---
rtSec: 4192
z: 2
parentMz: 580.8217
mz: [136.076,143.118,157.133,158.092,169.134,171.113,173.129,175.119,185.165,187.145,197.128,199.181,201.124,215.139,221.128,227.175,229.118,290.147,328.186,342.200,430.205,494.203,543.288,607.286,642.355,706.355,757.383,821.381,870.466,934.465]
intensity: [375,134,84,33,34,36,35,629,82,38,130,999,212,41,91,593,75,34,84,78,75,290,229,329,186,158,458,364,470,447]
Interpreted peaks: {"y1": 175.119, "y2": 290.147, "y4": 494.203, "y5": 607.286, "y6": 706.355, "y7": 821.381, "y8": 934.465, "b2": 227.175, "y1-NH3": 158.092, "y4-CH4SO": 430.205, "y5-CH4SO": 543.288, "y6-CH4SO": 642.355, "y7-CH4SO": 757.383, "y8-CH4SO": 870.466, "a2": 199.181, "internal IG-CO": 143.118, "internal IG": 171.113, "internal LD-CO": 201.124, "internal LD": 229.118, "internal LDV": 328.186, "internal LLD": 342.200}
Candidate: LLLDVIGM[+15.9949]DR
Match probability: 99%
PTMs: oxidation on M8; Calculated mass: 1159.6271 Da; Precursor error: +1.5 ppm; Share of listed intensity explained: 87%; Backbone bonds with an ion: 7 of 9; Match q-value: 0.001; Precursor neutral mass: 1159.629 Da; Stretches of unproven order: G7-M8

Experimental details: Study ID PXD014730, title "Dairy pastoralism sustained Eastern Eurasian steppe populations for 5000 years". Ancient dental calculus from individuals at archaeological sites in the Eastern Eurasian steppe was analysed by shotgun proteomics to detect dietary milk proteins. The aim was to date the onset of ruminant and horse dairying across about 5000 years. The sample: organism: Homo sapiens (ancient); material: dental calculus; extract: demineralized, SP3 protein extraction. The proteins had been digested by trypsin. Spectrometer: Q Exactive.